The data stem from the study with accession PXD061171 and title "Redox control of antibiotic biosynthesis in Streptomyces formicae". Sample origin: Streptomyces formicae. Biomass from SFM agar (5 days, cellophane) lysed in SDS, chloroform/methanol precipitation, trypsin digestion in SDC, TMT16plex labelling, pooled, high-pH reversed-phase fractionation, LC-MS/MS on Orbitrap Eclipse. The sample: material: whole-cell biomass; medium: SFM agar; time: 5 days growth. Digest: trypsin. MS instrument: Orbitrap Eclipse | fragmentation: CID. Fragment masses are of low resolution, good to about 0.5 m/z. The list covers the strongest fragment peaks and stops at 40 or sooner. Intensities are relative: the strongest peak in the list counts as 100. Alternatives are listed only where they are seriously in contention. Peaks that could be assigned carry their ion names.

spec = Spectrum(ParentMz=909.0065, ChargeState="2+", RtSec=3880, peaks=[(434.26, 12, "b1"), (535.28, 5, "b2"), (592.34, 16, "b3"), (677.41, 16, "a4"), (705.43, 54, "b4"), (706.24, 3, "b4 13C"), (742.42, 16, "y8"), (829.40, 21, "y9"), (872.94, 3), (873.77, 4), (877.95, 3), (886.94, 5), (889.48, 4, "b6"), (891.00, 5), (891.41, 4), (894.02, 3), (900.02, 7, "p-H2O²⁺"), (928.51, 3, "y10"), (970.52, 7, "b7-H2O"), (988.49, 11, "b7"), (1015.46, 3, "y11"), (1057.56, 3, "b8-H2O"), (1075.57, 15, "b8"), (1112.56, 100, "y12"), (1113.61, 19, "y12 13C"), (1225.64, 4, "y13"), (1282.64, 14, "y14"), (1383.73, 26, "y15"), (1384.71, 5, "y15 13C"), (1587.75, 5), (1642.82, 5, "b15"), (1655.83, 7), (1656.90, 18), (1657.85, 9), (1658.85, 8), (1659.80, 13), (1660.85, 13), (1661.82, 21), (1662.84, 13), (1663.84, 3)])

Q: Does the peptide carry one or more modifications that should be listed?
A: Yes. To be listed: a TMTpro tag on the N-terminus.

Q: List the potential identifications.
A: (tmtpro)-ETGLPSVSPGTGAALR - high, 99%

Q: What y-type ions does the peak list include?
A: y8, y9, y10, y11, y12, y13, y14 and y15.

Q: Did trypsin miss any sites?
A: No, none.

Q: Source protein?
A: O-methyltransferase (KY5_5252c, A0A291QEP1), residues 71 to 86.

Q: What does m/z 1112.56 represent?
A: The peak at m/z 1112.56 comes from y12, that is, the last 12 residues (PSVSPGTGAALR), charge 1+.